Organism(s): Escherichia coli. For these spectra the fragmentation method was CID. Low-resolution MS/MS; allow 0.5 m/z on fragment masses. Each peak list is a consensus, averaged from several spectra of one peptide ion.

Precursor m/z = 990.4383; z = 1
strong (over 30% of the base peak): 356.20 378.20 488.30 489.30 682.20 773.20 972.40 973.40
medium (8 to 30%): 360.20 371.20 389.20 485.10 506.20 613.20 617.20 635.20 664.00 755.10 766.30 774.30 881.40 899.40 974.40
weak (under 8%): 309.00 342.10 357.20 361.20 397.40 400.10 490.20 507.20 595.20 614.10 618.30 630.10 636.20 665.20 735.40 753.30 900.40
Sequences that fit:
  Q(pyro)LMEQC(cam)AK (99%)
Formula: C40H67N11O14S2 | Calculated monoisotopic mass: 989.4310 Da | Bonds covered: 5 of 7 | Protein match: Succinate-semialdehyde dehydrogenase [NADP(+)] GabD (gabD, P25526) | Order not shown by the fragments: Q1-L2, A7-K8
Fragment ions: b3 = 356.20; b3 iso1 = 357.20; y3-18 = 360.20; y3 = 378.20; b4 = 485.10; y4 = 506.20; y4 iso1 = 507.20; b5-18 = 595.20; b5 = 613.20; b5 iso1 = 614.10; y5-18 = 617.20; y5-18 iso1 = 618.30; y5 = 635.20; y5 iso1 = 636.20; b6-18 = 755.10; y6 = 766.30; b6 = 773.20; b6 iso1 = 774.30; prec-18 = 972.40; prec-17 = 973.40